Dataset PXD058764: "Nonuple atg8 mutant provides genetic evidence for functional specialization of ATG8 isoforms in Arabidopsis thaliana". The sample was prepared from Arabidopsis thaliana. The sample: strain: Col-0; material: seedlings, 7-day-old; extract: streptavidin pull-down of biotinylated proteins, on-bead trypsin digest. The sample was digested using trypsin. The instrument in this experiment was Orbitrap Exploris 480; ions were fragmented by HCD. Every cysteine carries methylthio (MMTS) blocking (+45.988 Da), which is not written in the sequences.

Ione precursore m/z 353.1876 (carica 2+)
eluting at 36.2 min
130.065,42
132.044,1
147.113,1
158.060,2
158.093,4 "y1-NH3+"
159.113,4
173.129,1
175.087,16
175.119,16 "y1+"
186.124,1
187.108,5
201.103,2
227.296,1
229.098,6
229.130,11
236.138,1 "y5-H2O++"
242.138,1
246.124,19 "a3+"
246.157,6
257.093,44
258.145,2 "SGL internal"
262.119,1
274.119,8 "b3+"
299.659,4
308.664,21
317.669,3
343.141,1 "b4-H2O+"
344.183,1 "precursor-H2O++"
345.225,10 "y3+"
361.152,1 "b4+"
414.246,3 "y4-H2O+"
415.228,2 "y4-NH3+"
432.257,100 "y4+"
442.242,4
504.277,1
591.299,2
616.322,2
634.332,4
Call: S(-h2o)FGSGLR
Conf.: favoured
Measured neutral mass: 704.361 Da